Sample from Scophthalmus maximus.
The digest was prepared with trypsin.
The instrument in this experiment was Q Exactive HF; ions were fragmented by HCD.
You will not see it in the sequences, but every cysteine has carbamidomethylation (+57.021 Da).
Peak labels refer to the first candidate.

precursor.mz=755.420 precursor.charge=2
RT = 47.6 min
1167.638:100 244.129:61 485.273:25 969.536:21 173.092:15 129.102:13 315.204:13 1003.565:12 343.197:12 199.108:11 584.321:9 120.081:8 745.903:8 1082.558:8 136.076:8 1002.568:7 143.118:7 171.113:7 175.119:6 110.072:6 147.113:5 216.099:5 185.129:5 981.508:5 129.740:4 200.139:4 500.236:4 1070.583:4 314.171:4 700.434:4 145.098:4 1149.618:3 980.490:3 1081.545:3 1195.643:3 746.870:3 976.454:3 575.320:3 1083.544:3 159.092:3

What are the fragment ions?
143.118: internal-AV-CO | 145.098: a2 | 171.113: internal-AV | 173.092: b2 | 175.119: y1 | 199.108: internal-PT | 244.129: b3 | 314.171: internal-AEL | 315.204: a4 | 343.197: b4 | 485.273: y9++ | 575.320: y11-H2O++ | 584.321: y11++ | 700.434: y6 | 969.536: y9 | 1070.583: y10 | 1149.618: y11-H2O | 1167.638: y11

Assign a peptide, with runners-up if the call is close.
TAAVPTPGDAELLVR (confident, 99%)

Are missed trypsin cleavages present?
Missed cleavages: none.

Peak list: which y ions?
y1, y6, y9, y10 and y11.

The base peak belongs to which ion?
At m/z 1167.638 the ion is y11, which denotes the last 11 residues (PTPGDAELLVR), charge 1+.